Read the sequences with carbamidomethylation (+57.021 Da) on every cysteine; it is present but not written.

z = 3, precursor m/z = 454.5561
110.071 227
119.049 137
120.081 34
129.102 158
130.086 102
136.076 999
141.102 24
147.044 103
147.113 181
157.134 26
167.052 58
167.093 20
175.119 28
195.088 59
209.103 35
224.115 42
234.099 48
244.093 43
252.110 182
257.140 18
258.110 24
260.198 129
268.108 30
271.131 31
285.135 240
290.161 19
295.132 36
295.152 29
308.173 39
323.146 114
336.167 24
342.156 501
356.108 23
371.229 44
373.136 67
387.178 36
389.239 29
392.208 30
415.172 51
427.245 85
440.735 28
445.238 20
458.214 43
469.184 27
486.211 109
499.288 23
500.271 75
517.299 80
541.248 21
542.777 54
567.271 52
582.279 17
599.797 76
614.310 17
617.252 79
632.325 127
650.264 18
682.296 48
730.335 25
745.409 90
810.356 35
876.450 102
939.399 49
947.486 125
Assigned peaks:
y1: 147.113
y2: 260.198
y3: 389.239
y4: 517.299
y5: 632.325
y6: 745.409
y7: 876.450
y8: 947.486
y9^2+: 542.777
y11^2+: 599.797
b4: 415.172
b5: 486.211
b6: 617.252
b7: 730.335
y1-H2O: 129.102
y1-NH3: 130.086
y3-H2O: 371.229
y4-H2O: 499.288
y4-NH3: 500.271
y5-H2O: 614.310
a4: 387.178
a5: 458.214
int GH-CO: 167.093
int GH: 195.088
int HA: 209.103
int DQ: 244.093
int GGH: 252.110
int QE: 258.110
int GGHA: 323.146
int DQE: 373.136
H immonium: 110.071
Y immonium: 136.076
Hits:
* YGGHAMIDQELK, probability 0.99
PTMs: none
Monoisotopic mass: 1360.6445 Da
Precursor mass error: +1.4 ppm
Intensity explained: 65%
Bond coverage: 10 of 11
From protein: Acetylglutamate kinase (argB, A0A857DFU9)

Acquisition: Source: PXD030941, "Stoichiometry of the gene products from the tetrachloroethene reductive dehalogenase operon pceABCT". The sample under study is from Dehalobacter restrictus. The digestion used trypsin. Acquired on Orbitrap Exploris 480 with HCD.